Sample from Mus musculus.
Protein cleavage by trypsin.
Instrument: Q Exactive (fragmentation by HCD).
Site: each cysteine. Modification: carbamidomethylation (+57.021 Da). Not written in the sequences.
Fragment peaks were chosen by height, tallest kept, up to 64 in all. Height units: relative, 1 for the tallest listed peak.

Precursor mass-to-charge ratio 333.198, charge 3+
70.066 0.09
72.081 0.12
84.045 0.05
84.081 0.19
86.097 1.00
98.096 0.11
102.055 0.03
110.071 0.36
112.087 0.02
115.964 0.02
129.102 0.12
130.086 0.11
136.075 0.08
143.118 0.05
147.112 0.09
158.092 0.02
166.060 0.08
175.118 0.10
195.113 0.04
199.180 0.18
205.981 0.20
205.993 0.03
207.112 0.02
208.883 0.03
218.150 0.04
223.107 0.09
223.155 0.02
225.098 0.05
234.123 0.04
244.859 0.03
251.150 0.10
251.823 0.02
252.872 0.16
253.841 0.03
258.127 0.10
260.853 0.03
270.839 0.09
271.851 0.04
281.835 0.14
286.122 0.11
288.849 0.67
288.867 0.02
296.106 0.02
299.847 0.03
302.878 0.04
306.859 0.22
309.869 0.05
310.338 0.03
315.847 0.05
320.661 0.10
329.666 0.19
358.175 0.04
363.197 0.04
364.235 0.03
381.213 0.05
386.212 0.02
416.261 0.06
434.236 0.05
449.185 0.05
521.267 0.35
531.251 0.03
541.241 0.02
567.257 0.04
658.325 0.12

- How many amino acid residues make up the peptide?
  9 residues.

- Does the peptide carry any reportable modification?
  No modification to report.

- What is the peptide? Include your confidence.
  LLIHSASTR (confidence 99%)

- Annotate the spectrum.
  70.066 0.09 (?)
72.081 0.12 (?)
84.045 0.05 (?)
84.081 0.19 (?)
86.097 1.00 (imm. L/I)
98.096 0.11 (?)
102.055 0.03 (?)
110.071 0.36 (imm. H)
112.087 0.02 (imm. R-NH3)
115.964 0.02 (?)
129.102 0.12 (?)
130.086 0.11 (?)
136.075 0.08 (?)
143.118 0.05 (?)
147.112 0.09 (?)
158.092 0.02 (y1-NH3)
166.060 0.08 (?)
175.118 0.10 (y1)
195.113 0.04 (?)
199.180 0.18 (a2)
205.981 0.20 (?)
205.993 0.03 (?)
207.112 0.02 (?)
208.883 0.03 (?)
218.150 0.04 (?)
223.107 0.09 (?)
223.155 0.02 (?)
225.098 0.05 (?)
234.123 0.04 (?)
244.859 0.03 (?)
251.150 0.10 (?)
251.823 0.02 (?)
252.872 0.16 (?)
253.841 0.03 (?)
258.127 0.10 (?)
260.853 0.03 (?)
270.839 0.09 (?)
271.851 0.04 (?)
281.835 0.14 (?)
286.122 0.11 (?)
288.849 0.67 (?)
288.867 0.02 (?)
296.106 0.02 (?)
299.847 0.03 (?)
302.878 0.04 (?)
306.859 0.22 (?)
309.869 0.05 (?)
310.338 0.03 (?)
315.847 0.05 (?)
320.661 0.10 (y6-H2O++)
329.666 0.19 (y6++)
358.175 0.04 (?)
363.197 0.04 (y3)
364.235 0.03 (internal-LIH)
381.213 0.05 (?)
386.212 0.02 (y7++)
416.261 0.06 (?)
434.236 0.05 (y4)
449.185 0.05 (?)
521.267 0.35 (y5)
531.251 0.03 (?)
541.241 0.02 (?)
567.257 0.04 (?)
658.325 0.12 (y6)

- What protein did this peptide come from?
  Immunoglobulin kappa chain variable 18-36 (Igkv18-36, A0A0G2JEE1), residues 64 to 72.

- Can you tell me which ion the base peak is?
  m/z 86.097 is assigned as imm. L/I, that is, the immonium ion of leucine or isoleucine.

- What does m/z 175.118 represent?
  The ion observed at m/z 175.118 is y1. It represents the last residue (R), charge 1+.